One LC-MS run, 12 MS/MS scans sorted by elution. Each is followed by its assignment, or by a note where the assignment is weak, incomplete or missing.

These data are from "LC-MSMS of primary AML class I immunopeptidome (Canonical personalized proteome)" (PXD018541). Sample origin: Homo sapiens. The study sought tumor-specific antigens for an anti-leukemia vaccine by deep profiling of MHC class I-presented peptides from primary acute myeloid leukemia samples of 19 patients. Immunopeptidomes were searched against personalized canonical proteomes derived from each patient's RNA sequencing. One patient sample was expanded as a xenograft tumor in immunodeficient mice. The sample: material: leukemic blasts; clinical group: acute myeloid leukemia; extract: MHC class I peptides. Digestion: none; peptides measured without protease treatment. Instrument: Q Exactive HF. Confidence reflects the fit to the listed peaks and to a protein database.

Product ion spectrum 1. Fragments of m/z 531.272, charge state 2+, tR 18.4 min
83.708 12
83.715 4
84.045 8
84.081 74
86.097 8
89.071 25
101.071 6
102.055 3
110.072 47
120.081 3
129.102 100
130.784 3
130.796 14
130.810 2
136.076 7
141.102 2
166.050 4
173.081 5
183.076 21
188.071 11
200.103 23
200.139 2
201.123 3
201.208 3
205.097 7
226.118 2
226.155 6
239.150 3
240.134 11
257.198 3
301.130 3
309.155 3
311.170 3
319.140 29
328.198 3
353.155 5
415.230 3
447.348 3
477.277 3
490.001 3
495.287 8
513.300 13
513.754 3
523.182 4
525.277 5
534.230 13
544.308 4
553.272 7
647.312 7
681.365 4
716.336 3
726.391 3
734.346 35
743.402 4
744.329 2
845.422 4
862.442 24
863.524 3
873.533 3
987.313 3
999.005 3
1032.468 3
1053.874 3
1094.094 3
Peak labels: 84.081 = imm. K-NH3; 110.072 = imm. H; 734.346 = y(6); 319.140 = y(2); 862.442 = y(7); 200.103 = b(2); 183.076 = b(2)-NH3; 534.230 = y(4); 86.097 = imm. L/I; 84.045 = imm. Q-NH3; 647.312 = y(5); 136.076 = imm. Y; 101.071 = imm. Q; 353.155 = int(SQH); 743.402 = b(7); 845.422 = y(7)-NH3; 415.230 = b(4); 301.130 = y(2)-H2O; 328.198 = b(3); 311.170 = b(3)-NH3; 716.336 = y(6)-H2O
Rank 1: AQKSISQHY
Probability correct: 99%
Bond coverage: 5 of 8; Source protein: RNA polymerase II-associated factor 1 homolog (PAF1, Q8N7H5); Protein's organism: Homo sapiens; Measured neutral mass: 1060.529 Da; Order not fixed by the main ion series: A1-Q2, S6-Q7, H8-Y9

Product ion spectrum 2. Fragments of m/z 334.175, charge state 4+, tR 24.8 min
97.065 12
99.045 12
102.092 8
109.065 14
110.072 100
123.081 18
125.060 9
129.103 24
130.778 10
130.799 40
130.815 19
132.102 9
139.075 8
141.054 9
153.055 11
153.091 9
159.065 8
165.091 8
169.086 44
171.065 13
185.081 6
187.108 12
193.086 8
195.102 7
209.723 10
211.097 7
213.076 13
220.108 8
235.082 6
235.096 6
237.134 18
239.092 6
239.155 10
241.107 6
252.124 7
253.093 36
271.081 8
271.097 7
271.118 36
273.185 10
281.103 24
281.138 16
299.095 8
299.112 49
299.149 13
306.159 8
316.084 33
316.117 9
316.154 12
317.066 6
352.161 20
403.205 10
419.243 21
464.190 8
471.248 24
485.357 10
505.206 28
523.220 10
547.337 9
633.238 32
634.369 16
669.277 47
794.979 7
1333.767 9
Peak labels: 110.072 = imm. H; 419.243 = y(3); 352.161 = b(3); 237.134 = b(2); 634.369 = y(5); 132.102 = y(1); 547.337 = y(4)
Rank 1: VHDPNHSKMRL
Probability correct: 99%
Bond coverage: 6 of 10; Source protein: KAT8 regulatory NSL complex subunit 1 (KANSL1, Q7Z3B3); Protein's organism: Homo sapiens; Measured neutral mass: 1332.671 Da; Order not fixed by the main ion series: V1-H2, P4-H6, M9-R10

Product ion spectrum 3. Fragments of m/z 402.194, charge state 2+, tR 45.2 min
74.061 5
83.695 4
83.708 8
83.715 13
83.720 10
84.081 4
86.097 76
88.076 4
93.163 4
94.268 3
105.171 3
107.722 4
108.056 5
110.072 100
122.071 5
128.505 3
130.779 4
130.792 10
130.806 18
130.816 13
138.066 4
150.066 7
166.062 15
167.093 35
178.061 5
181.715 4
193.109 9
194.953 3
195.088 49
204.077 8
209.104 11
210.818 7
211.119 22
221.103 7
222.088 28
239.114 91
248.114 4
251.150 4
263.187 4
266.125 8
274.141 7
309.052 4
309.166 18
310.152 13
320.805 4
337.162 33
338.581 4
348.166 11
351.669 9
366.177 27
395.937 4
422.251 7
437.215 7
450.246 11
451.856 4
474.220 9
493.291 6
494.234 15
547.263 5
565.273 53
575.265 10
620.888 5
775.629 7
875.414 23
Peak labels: 110.072 = imm. H; 239.114 = b(2); 565.273 = y(6); 211.119 = a(2); 494.234 = b(5); 310.152 = b(3); 221.103 = b(2)-H2O; 74.061 = imm. T; 547.263 = y(6)-H2O
Rank 1: HTASPHPG
Probability correct: 65%
Measured neutral mass: 802.373 Da

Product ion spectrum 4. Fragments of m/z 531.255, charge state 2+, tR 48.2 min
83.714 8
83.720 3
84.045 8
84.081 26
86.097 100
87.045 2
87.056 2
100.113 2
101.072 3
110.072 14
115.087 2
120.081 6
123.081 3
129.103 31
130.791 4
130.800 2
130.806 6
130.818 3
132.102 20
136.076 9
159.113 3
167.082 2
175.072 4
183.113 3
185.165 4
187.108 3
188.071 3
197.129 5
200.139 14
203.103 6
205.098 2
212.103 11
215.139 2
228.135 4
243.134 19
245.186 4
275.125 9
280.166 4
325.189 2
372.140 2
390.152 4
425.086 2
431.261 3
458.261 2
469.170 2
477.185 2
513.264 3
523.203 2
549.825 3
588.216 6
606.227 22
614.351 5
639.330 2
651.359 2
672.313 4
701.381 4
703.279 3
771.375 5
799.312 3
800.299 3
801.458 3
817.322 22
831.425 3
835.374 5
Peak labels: 86.097 = imm. L/I; 606.227 = b(5); 817.322 = b(7); 132.102 = y(1); 200.139 = int(NL-CO); 110.072 = imm. H; 212.103 = int(PN); 275.125 = b(2); 84.045 = imm. E-H2O; 588.216 = b(5)-H2O; 390.152 = b(3); 228.135 = int(NL); 245.186 = y(2); 800.299 = b(7)-NH3; 703.279 = b(6); 799.312 = b(7)-H2O; 372.140 = b(3)-H2O; 477.185 = b(4); 87.056 = imm. N; 469.170 = int(HDSE); 325.189 = int(PNL)
Rank 1: HHDSEPNLL
Probability correct: 99%
Bond coverage: 7 of 8; Source protein: AP-2 complex subunit alpha-2 (AP2A2, O94973); Protein's organism: Homo sapiens; Measured neutral mass: 1060.495 Da; Order not fixed by the main ion series: none

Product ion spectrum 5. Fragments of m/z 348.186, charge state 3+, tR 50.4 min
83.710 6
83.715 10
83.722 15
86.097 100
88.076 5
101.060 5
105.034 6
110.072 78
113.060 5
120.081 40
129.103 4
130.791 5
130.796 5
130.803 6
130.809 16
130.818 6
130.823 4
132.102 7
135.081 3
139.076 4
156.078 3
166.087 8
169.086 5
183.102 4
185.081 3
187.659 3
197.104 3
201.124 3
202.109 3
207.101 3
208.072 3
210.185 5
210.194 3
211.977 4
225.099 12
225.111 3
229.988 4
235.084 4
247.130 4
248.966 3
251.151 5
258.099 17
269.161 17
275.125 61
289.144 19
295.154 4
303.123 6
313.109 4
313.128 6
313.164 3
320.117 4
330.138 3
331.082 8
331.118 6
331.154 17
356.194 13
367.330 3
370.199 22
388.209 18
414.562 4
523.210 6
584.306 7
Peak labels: 86.097 = imm. L/I; 110.072 = imm. H; 275.125 = b(2); 370.199 = b(3)-H2O; 388.209 = b(3); 269.161 = y(2); 356.194 = y(3); 225.099 = int(SH); 132.102 = y(1); 584.306 = y(5); 251.151 = y(2)-H2O; 247.130 = a(2); 201.124 = int(LS); 197.104 = int(SH-CO)
Rank 1: HHLADLSHL
Probability correct: 99%
Bond coverage: 6 of 8; Source protein: Beta-citrylglutamate synthase B (RIMKLB, Q9ULI2); Protein's organism: Homo sapiens; Measured neutral mass: 1041.536 Da; Order not fixed by the main ion series: D5-L6

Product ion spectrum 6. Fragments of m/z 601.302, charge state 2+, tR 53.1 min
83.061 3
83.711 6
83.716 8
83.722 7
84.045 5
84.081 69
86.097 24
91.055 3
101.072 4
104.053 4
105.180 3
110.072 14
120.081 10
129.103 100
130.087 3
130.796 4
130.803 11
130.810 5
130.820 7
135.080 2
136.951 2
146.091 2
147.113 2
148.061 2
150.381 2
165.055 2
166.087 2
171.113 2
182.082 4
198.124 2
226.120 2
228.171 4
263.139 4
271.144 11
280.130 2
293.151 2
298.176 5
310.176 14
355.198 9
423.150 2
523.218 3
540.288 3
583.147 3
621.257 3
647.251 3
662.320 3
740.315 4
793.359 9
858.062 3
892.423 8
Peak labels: 84.081 = imm. K-NH3; 310.176 = y(2); 793.359 = b(7); 892.423 = b(8); 84.045 = imm. E-H2O; 104.053 = imm. M; 182.082 = y(1); 662.320 = b(6); 540.288 = y(4); 293.151 = y(2)-NH3; 198.124 = b(2)-H2O
Rank 1: KSMESVMVKY
Probability correct: 90%
Bond coverage: 4 of 9; Source protein: DNA-directed RNA polymerase II subunit RPB1 (POLR2A, P24928); Protein's organism: Homo sapiens; Measured neutral mass: 1200.589 Da; Order not fixed by the main ion series: K1-V6

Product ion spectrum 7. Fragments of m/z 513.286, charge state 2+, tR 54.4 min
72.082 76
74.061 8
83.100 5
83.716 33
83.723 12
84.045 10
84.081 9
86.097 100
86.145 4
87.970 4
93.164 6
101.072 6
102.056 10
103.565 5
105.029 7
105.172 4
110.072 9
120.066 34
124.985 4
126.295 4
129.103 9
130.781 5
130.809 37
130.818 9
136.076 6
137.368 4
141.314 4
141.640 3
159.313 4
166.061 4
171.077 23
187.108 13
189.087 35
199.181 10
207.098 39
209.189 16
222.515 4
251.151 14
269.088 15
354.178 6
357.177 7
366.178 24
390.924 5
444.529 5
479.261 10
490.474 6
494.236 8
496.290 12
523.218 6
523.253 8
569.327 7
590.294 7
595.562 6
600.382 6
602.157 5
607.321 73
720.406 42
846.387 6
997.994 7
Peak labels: 86.097 = imm. L/I; 72.082 = imm. V; 607.321 = b(5); 720.406 = b(6); 207.098 = y(2); 189.087 = y(2)-H2O; 120.066 = y(1); 366.178 = b(3); 251.151 = b(2); 187.108 = int(VS); 102.056 = y(1)-H2O; 84.045 = imm. Q-NH3; 479.261 = b(4); 110.072 = imm. H; 494.236 = int(HDIQ); 74.061 = imm. T; 357.177 = int(DIQ); 590.294 = b(5)-NH3; 101.072 = imm. Q
Rank 1: IHDIQIVST
Probability correct: 99%
Bond coverage: 7 of 8; Source protein: Nuclear pore membrane glycoprotein 210 (NUP210, Q8TEM1); Protein's organism: Homo sapiens; Measured neutral mass: 1024.557 Da; Order not fixed by the main ion series: I1-H2

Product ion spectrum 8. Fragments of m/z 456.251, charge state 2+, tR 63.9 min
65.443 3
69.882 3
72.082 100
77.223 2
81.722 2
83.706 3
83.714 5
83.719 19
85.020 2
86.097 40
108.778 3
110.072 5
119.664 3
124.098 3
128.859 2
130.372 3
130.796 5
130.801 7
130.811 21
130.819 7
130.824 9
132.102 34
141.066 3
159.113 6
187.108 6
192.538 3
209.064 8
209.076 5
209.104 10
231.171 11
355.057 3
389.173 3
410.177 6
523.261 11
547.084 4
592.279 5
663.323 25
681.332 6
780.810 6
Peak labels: 72.082 = imm. V; 86.097 = imm. L/I; 132.102 = y(1); 663.323 = b(7)-H2O; 231.171 = y(2); 523.261 = b(5); 209.104 = b(2); 681.332 = b(7); 410.177 = b(4); 187.108 = int(SV); 159.113 = int(SV-CO); 110.072 = imm. H
Rank 1: AHSNLASVL
Probability correct: 99%
Bond coverage: 5 of 8; Source protein: UDP-N-acetylglucosamine--peptide N-acetylglucosaminyltransferase 110 kDa subunit (OGT, O15294); Protein's organism: Homo sapiens; Measured neutral mass: 910.487 Da; Order not fixed by the main ion series: A1-H2, S3-N4, A6-S7

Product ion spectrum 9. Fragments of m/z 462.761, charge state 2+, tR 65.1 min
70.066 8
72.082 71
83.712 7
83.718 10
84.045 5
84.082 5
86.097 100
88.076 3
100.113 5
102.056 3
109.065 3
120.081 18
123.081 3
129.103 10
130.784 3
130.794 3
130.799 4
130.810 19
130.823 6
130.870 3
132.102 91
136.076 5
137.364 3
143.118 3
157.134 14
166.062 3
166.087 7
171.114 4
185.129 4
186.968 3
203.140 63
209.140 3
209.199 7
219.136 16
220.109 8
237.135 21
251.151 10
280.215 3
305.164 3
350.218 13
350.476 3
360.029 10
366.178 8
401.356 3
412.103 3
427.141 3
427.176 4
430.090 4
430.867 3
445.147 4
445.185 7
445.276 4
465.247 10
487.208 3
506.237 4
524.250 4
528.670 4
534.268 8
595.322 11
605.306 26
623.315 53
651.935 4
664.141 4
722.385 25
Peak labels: 86.097 = imm. L/I; 132.102 = y(1); 72.082 = imm. V; 203.140 = y(2); 623.315 = b(6); 605.306 = b(6)-H2O; 722.385 = b(7); 237.135 = b(2); 350.218 = b(3); 595.322 = a(6); 251.151 = int(HL); 465.247 = b(4); 366.178 = int(HLD); 534.268 = b(5)-H2O; 171.114 = int(AV); 185.129 = y(2)-H2O; 143.118 = int(AV-CO); 209.140 = a(2)
Rank 1: VHLDSAVAL
Probability correct: 99%
Bond coverage: 6 of 8; Source protein: CLK4-associating serine/arginine rich protein (CLASRP, Q8N2M8); Protein's organism: Homo sapiens; Measured neutral mass: 923.507 Da; Order not fixed by the main ion series: V1-H2, S5-A6

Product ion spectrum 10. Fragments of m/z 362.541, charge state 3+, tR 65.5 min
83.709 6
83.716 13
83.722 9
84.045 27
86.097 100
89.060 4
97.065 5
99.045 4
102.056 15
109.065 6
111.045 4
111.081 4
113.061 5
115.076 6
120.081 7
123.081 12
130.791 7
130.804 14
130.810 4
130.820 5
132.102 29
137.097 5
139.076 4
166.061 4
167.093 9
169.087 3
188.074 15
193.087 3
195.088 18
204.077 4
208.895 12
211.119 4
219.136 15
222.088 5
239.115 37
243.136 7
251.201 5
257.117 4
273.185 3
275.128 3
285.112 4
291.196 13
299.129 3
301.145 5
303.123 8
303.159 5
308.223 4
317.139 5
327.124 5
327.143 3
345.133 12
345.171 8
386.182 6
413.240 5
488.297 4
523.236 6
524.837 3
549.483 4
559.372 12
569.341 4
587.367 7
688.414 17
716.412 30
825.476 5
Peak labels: 86.097 = imm. L/I; 239.115 = b(2); 132.102 = y(1); 84.045 = imm. E-H2O; 102.056 = imm. E; 243.136 = y(2)-H2O; 120.081 = imm. F; 386.182 = b(3); 413.240 = b(7)^2; 825.476 = b(7); 488.297 = int(FIRA); 211.119 = a(2); 569.341 = y(5)-H2O
Rank 1: THFIRAVEL
Probability correct: 98%
Bond coverage: 4 of 8; Source protein: Perforin-1 (PRF1, P14222); Protein's organism: Homo sapiens; Measured neutral mass: 1084.601 Da; Order not fixed by the main ion series: T1-H2, I4-V7

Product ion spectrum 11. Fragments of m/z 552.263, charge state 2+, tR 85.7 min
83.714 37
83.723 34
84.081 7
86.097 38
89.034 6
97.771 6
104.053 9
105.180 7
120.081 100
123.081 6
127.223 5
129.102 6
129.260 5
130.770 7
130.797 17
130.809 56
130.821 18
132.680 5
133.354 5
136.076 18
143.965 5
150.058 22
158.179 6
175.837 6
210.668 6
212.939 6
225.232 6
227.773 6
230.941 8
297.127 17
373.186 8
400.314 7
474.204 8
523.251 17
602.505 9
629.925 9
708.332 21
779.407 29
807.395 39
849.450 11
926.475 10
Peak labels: 120.081 = imm. F; 807.395 = b(7); 779.407 = a(7); 150.058 = y(1); 708.332 = b(6); 297.127 = y(2); 104.053 = imm. M; 373.186 = b(3)
Rank 1: TRDSTFVFM
Probability correct: 98%
Bond coverage: 4 of 8; Source protein: F-box only protein 11 (FBXO11, Q86XK2); Protein's organism: Homo sapiens; Measured neutral mass: 1102.511 Da; Order not fixed by the main ion series: T1-D3, S4-F6

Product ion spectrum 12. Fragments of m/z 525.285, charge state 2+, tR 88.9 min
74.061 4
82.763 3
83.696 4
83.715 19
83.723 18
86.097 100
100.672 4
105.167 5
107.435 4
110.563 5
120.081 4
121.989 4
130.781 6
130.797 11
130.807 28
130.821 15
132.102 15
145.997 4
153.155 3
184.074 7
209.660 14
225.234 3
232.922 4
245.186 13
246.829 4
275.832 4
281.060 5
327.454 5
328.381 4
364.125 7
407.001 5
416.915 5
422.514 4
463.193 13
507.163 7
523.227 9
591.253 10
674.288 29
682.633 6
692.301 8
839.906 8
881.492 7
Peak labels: 86.097 = imm. L/I; 674.288 = b(6)-H2O; 132.102 = y(1); 463.193 = b(4); 245.186 = y(2); 591.253 = b(5); 692.301 = b(6); 364.125 = b(3); 74.061 = imm. T
Rank 1: (-17.03)-QHDVQTLLL
Probability correct: 99%
Bond coverage: 6 of 8; Source protein: Sterile alpha motif domain-containing protein 9-like (SAMD9L, Q8IVG5); Protein's organism: Homo sapiens; Measured neutral mass: 1048.555 Da; Order not fixed by the main ion series: Q1-D3